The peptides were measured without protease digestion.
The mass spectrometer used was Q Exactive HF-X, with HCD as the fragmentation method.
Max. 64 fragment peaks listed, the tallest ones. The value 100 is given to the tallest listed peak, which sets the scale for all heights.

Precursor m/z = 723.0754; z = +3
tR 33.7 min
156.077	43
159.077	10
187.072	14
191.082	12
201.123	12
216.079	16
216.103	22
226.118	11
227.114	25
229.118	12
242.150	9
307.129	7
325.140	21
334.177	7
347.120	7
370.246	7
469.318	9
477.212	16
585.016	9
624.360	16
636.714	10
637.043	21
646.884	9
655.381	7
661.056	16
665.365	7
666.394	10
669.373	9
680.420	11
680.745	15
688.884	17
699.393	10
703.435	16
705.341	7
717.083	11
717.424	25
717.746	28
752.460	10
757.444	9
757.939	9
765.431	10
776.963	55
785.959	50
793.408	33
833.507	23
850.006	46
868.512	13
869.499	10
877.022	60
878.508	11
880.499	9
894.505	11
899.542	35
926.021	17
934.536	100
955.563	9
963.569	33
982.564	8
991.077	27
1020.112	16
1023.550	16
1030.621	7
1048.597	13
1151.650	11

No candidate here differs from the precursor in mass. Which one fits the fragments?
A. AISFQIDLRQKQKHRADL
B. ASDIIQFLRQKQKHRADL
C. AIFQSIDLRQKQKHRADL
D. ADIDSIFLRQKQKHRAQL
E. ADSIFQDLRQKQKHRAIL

Answer: D

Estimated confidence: almost certain
Ion assignments: 159.077 a2; 187.072 b2; 242.150 y2-H2O; 624.360 y5; 646.884 y10 2+; 661.056 y16 3+; 699.393 y17 3+; 703.435 y11 2+; 752.460 y6; 776.963 y12 2+; 833.507 y13 2+; 868.512 y14-NH3 2+; 877.022 y14 2+; 926.021 y15-NH3 2+; 934.536 y15 2+; 982.564 y16-NH3 2+; 991.077 y16 2+; 1048.597 y17 2+